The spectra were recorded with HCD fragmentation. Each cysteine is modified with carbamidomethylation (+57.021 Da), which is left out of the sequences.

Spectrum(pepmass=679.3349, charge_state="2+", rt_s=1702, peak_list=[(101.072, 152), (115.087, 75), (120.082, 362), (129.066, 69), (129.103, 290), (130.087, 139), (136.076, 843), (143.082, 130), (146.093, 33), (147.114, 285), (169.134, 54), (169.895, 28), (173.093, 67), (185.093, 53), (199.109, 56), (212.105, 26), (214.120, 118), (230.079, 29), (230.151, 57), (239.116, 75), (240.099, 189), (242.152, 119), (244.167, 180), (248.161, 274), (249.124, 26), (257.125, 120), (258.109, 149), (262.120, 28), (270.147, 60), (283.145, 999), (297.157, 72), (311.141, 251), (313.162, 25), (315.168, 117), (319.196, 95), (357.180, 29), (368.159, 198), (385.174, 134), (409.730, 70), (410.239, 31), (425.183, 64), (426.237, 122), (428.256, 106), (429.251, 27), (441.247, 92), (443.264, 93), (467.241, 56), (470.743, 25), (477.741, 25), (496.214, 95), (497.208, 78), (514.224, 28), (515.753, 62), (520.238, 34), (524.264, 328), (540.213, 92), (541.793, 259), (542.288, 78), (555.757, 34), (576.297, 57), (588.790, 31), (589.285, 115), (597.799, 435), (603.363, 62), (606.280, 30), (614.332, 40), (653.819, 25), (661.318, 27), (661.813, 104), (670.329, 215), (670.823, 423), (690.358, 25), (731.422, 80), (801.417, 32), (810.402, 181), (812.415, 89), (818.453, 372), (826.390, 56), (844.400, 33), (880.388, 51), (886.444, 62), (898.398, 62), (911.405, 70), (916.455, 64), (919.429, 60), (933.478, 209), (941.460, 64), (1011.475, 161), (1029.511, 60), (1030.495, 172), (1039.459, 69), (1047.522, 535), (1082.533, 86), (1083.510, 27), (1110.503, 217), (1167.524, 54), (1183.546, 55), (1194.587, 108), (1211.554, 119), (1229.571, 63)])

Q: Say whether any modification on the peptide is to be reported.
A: No.

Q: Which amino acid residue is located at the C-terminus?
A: Lysine (K)

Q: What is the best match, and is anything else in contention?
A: YFNDSQRQATK
Probability correct: 0.99

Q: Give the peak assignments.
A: 147.11 [y_1]; 248.16 [y_2]; 319.20 [y_3]; 603.36 [y_5]; 731.42 [y_6]; 818.45 [y_7]; 409.73 [y_7(2+)]; 933.48 [y_8]; 467.24 [y_8(2+)]; 1047.52 [y_9]; 524.26 [y_9(2+)]; 1194.59 [y_10]; 597.80 [y_10(2+)]; 311.14 [b_2]; 425.18 [b_3]; 540.21 [b_4]; 911.41 [b_7]; 1039.46 [b_8]; 520.24 [b_8(2+)]; 1110.50 [b_9]; 555.76 [b_9(2+)]; 1211.55 [b_10]; 606.28 [b_10(2+)]; 129.10 [y_1-18]; 130.09 [y_1-17]; 230.15 [y_2-18]; 429.25 [y_4-18]; 801.42 [y_7-17]; 916.46 [y_8-17]; 1029.51 [y_9-18]; 1030.50 [y_9-17]; 515.75 [y_9-17(2+)]; 588.79 [y_10-18(2+)]; 589.29 [y_10-17(2+)]; 283.15 [a_2]; 1011.48 [a_8]; 670.33 [p-18(2+)]; 670.82 [p-17(2+)]; 173.09 [int AT]; 230.08 [int ND]; 262.12 [int FN]; 101.07 [Imm-Q]; 120.08 [Imm-F]; 136.08 [Imm-Y]

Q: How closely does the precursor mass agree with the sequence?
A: The deviation from the calculated m/z of 679.3284 is +9.6 ppm.

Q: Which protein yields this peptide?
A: Heat shock-related 70 kDa protein 2 (HSPA2, P54652), residues 150 to 160; number of other genes with the same peptide: 6.